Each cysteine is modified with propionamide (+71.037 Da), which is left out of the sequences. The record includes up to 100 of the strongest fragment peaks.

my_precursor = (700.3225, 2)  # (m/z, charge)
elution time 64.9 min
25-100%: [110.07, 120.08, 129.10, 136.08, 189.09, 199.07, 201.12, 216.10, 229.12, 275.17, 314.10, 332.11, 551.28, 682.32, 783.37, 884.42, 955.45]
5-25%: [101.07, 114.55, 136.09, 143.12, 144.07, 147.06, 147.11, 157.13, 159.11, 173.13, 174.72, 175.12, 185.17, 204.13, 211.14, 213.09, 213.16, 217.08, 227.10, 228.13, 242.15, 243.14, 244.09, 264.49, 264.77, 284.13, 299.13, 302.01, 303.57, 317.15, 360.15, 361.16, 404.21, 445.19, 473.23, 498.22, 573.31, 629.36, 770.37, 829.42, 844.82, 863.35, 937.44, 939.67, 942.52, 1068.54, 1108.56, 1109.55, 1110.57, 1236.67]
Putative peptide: DTDLATTMFEAGK
Probability: 99%
Chemical formula: C59H94N14O23S
Error: -2.3 ppm
Cleavages seen: 11 of 12
Taxon: Bos taurus
Precursor neutral mass: 1398.630 Da
Matched peaks: 332.11 b3; 955.45 y9; 884.42 y8; 199.07 b2-H2O; 314.10 b3-H2O; 189.09 a2; 783.37 y7; 120.08 Imm-F; 229.12 int DL; 275.17 y3; 129.10 y1-H2O; 682.32 y6; 201.12 int DL-CO; 551.28 y5; 147.11 y1; 204.13 y2; 217.08 b2; 1068.54 y10; 445.19 b4; 404.21 y4; 937.44 y9-H2O; 498.22 b5-H2O

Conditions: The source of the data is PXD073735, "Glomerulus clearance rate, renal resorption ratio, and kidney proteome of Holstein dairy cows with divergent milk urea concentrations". The sample material stems from Bos taurus. Sample conditions: strain: German Holstein; material: kidney cortex and medulla; medium: total mixed ration, 15% crude protein. The digesting enzyme was trypsin. Measurements were performed with Q Exactive HF as the instrument.